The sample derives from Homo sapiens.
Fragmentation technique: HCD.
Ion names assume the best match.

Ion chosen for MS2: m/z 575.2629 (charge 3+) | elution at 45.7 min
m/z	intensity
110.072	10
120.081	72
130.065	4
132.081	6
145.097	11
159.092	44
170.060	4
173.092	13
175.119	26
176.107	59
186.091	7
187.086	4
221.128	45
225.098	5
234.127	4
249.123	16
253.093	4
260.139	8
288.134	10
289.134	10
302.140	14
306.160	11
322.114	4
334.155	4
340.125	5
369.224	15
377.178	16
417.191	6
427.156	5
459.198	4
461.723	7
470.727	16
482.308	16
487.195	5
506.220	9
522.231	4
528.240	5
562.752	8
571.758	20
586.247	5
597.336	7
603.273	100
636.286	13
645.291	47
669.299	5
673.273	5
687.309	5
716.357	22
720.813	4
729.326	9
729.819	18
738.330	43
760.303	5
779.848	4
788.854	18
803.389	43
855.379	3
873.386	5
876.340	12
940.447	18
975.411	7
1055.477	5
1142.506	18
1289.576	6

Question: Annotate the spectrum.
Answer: immonium H (110.072) | immonium F (120.081) | immonium W (159.092) | y1 (175.119) | a2 (221.128) | int(HS) (225.098) | b2 (249.123) | int(DH) (253.093) | int(TW-CO) (260.139) | int(TW) (288.134) | y5^2+ (302.140) | int(WF-CO) (306.160) | int(SDH-H2O) (322.114) | int(WF) (334.155) | int(SDH) (340.125) | y3 (377.178) | b3-H2O (417.191) | int(SDHS) (427.156) | y8-H2O^2+ (461.723) | y8^2+ (470.727) | int(FSDH) (487.195) | y4 (506.220) | int(TWFS) (522.231) | y9^2+ (528.240) | y10-H2O^2+ (562.752) | y10^2+ (571.758) | y5-NH3 (586.247) | y5 (603.273) | y11-H2O^2+ (636.286) | y11^2+ (645.291) | b5 (669.299) | y6 (716.357) | y12-H2O^2+ (729.326) | y12-NH3^2+ (729.819) | y12^2+ (738.330) | y13-H2O^2+ (779.848) | y13^2+ (788.854) | y7 (803.389) | y8 (940.447) | y9 (1055.477) | y10 (1142.506) | y11 (1289.576)

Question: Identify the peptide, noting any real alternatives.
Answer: FTWFSDHSLPESDR (confidence 0.99)

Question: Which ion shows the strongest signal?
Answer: The peak at m/z 603.273 belongs to y5, i.e. the last 5 residues (PESDR), charge 1+.

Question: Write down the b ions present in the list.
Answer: b2 and b5.

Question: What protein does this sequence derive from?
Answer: Testis-specific Y-encoded-like protein 6 (TSPYL6, Q8N831), residues 351 to 364.